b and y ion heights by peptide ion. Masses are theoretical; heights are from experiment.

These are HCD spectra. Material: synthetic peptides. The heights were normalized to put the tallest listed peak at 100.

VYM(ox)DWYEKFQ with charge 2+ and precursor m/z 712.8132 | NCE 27
147.076 49 y1+
263.139 100 b2+
294.145 27 y2+
410.174 60 b3+
422.240 74 y3+
525.201 57 b4+
551.282 41 y4+
566.244 7 b8++
581.747 21 y8++
639.779 18 b9++
663.279 24 y9++
711.281 60 b5+
714.346 75 y5+
874.344 50 b6+
900.425 43 y6+
1003.387 78 b7+
1015.452 83 y7+
1131.482 34 b8+
1162.487 98 y8+
1278.550 59 b9+
1325.551 20 y9+

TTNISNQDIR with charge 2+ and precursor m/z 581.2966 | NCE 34
175.119 9 y1+
203.103 21 b2+
288.203 43 y2+
317.146 19 b3+
403.230 5 y3+
423.227 1 y7++
430.230 4 b4+
517.262 1 b5+
531.289 6 y4+
645.331 20 y5+
732.363 100 y6+
845.448 27 y7+
959.490 42 y8+
1060.538 1 y9+

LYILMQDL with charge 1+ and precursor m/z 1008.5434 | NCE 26
132.102 3 y1+
277.155 39 b2+
375.187 24 y3+
390.239 100 b3+
503.323 54 b4+
506.228 32 y4+
619.312 22 y5+
634.363 31 b5+
732.396 11 y6+
762.422 19 b6+
877.449 22 b7+

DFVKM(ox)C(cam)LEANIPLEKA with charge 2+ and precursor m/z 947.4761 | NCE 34
218.150 40 y2+
263.103 49 b2+
347.193 21 y3+
362.171 14 b3+
460.277 7 y4+
490.266 3 b4+
520.233 4 b8++
555.752 2 b9++
557.329 100 y5+
612.773 3 b10++
637.301 6 b5+
669.315 3 b11++
670.413 6 y6+
766.894 4 y13++
784.456 3 y7+
797.332 3 b6+
816.428 1 y14++
855.493 6 y8+
889.963 1 y15++
910.416 3 b7+
984.536 4 y9+
1039.459 2 b8+
1097.620 2 y10+
1110.496 2 b9+
1224.539 5 b10+
1257.651 4 y11+
1337.623 3 b11+
1404.686 1 y12+

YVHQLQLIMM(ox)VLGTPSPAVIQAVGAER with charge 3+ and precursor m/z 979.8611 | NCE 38
175.119 27 y1+
385.203 11 b6++
400.198 15 b3+
432.220 26 y4+
498.287 10 b8++
528.257 21 b4+
531.289 9 y5+
555.817 11 y11++
563.807 8 b9++
602.326 21 y6+
637.325 9 b10++
641.341 22 b5+
730.384 22 y7+
769.399 24 b6+
843.468 31 y8+
882.483 48 b7+
942.537 18 y9+
995.567 38 b8+
1110.627 34 y11+
1126.608 16 b9+
1197.659 12 y12+
1273.643 15 b10+
1294.711 100 y13+
1452.781 27 y15+

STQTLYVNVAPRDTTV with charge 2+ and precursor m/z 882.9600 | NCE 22
189.087 1 b2+
219.134 3 y2+
317.146 5 b3+
320.182 1 y3+
418.193 16 b4+
435.209 1 y4+
531.277 20 b5+
591.310 4 y5+
617.825 1 y11++
674.367 1 y12++
688.362 100 y6+
694.341 17 b6+
723.373 1 b13++
724.891 1 y13++
759.400 64 y7+
773.897 3 b14++
788.920 6 y14++
793.409 14 b7+
824.420 4 b15++
839.444 1 y15++
858.468 12 y8+
907.452 4 b8+
972.511 40 y9+
1006.520 18 b9+
1071.579 29 y10+
1077.557 17 b10+
1174.610 1 b11+
1234.643 37 y11+
1330.711 1 b12+
1347.727 6 y12+
1445.738 1 b13+
1448.774 5 y13+
1546.786 1 b14+
1576.833 1 y14+

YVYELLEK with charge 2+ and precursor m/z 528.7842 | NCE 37
147.113 39 y1+
263.139 58 b2+
276.155 73 y2+
389.239 81 y3+
397.718 1 y6++
426.202 3 b3+
502.324 68 y4+
555.245 2 b4+
631.366 29 y5+
794.429 100 y6+
893.498 15 y7+

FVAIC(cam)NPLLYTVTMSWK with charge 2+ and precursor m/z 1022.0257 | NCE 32
147.113 8 y1+
247.144 99 b2+
318.181 100 b3+
333.192 14 y2+
420.224 21 y3+
431.265 9 b4+
551.265 14 y4+
591.296 2 b5+
652.312 36 y5+
669.860 3 y11++
705.339 3 b6+
751.381 13 y6+
802.392 2 b7+
852.428 27 y7+
915.476 2 b8+
1015.492 35 y8+
1128.576 21 y9+
1241.660 5 y10+
1338.713 37 y11+
1452.755 10 y12+
1612.786 9 y13+
1725.870 2 y14+
1796.907 1 y15+

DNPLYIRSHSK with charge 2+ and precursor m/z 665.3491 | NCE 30
147.113 5 y1+
230.077 21 b2+
234.145 14 y2+
327.130 15 b3+
371.204 2 y3+
440.214 9 b4+
445.746 2 y7++
458.236 3 y4+
502.288 3 y8++
548.780 3 b9++
550.814 100 y9++
592.296 5 b10++
603.277 3 b5+
607.836 26 y10++
614.337 10 y5+
716.361 1 b6+
727.421 18 y6+
872.462 7 b7+
890.484 41 y7+
959.495 2 b8+
1003.568 13 y8+
1096.553 11 b9+
1100.621 19 y9+
1183.585 2 b10+

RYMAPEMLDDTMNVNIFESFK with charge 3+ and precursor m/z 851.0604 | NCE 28
147.113 18 y1+
381.213 31 y3+
440.196 22 b7++
451.212 14 b3+
496.738 11 b8++
510.256 19 y4+
522.249 54 b4+
554.252 15 b9++
657.324 63 y5+
662.289 51 b11++
748.345 70 b6+
770.408 22 y6+
834.365 33 b14++
879.385 72 b7+
884.451 100 y7+
983.520 29 y8+
992.469 30 b8+
1097.563 72 y9+
1107.496 27 b9+
1222.523 17 b10+
1228.603 29 y10+
1323.571 24 b11+
1329.651 16 y11+
1444.678 14 y12+

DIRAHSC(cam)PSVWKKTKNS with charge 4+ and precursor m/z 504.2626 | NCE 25
106.050 34 y1+
289.169 17 y5++
297.161 39 b5++
340.677 20 b6++
353.216 12 y6++
420.693 44 b7++
449.235 22 y4+
474.578 25 y12+++
512.735 25 b9++
522.605 22 b13+++
562.269 35 b10++
577.330 30 y5+
587.833 100 y10++
593.315 46 b5+
598.986 43 b15+++
637.000 25 b16+++
655.309 19 b11++
667.848 27 y11++
711.364 55 y12++

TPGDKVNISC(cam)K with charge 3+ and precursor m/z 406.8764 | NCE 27
147.113 14 y1+
199.108 10 b2+
307.143 8 y2+
394.175 25 y3+
424.737 12 y7++
482.250 7 y8++
507.260 13 y4+
510.761 100 y9++
559.287 84 y10++
621.302 24 y5+
720.371 13 y6+
1020.514 3 y9+

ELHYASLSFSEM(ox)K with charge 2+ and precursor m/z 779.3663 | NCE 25
147.113 5 y1+
243.134 2 b2+
294.148 14 y2+
380.193 62 b3+
423.191 3 y3+
510.223 10 y4+
524.759 1 b9++
543.256 23 b4+
568.275 1 b10++
589.774 1 y10++
614.293 19 b5+
632.796 1 b11++
657.291 7 y5+
658.303 100 y11++
701.325 6 b6+
706.314 1 b12++
714.845 12 y12++
744.323 17 y6+
814.409 5 b7+
857.407 7 y7+
901.441 4 b8+
944.439 23 y8+
1015.477 35 y9+
1048.510 2 b9+
1135.542 2 b10+
1178.540 34 y10+
1264.584 3 b11+
1315.599 4 y11+
1411.620 2 b12+